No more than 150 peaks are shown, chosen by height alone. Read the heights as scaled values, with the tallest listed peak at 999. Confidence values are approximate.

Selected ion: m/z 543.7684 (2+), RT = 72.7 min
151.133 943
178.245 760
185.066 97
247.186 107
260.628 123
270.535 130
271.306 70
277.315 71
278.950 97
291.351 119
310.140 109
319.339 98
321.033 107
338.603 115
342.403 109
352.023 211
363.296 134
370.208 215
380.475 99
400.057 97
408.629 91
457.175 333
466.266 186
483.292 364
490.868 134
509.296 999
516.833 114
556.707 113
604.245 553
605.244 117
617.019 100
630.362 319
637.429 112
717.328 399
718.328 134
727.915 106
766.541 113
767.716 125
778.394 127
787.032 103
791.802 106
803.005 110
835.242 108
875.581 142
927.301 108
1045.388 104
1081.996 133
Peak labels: [(310.140, "y2 +QY"), (457.175, "y3 +M[+15.9949]"), (604.245, "y4 +F"), (717.328, "y5 +I"), (370.208, "b4"), (483.292, "b5 +I"), (630.362, "b6 +F"), (466.266, "b5-NH3"), (605.244, "y4 13C"), (718.328, "y5 13C")]
Proposed peptide: GLAQIFM[+15.9949]QY, probability 0.99
Modified residues: oxidation on M7
Formula: C50H75N11O14S
Monoisotopic mass: 1085.5216 Da
Intensity explained: 29%
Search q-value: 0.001
Source protein: Vacuolar protein sorting-associated protein 11 homolog (VPS11, Q9H270)
Location: 386-394
Organism: Homo sapiens
Neutral mass: 1085.522 Da
Order not shown by the fragments: G1-Q4, Q8-Y9

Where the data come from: The sample was obtained from Homo sapiens. Sample conditions: material: CD34-enriched hematopoietic progenitor cells from mobilized blood; clinical group: benign (no hematological malignancy); extract: HLA class I peptides (W6/32 immunoaffinity); method: nano-LC-MS/MS, Orbitrap Fusion Lumos, CID, positive. Note that the peptides were measured with no protease digestion. These are CID spectra.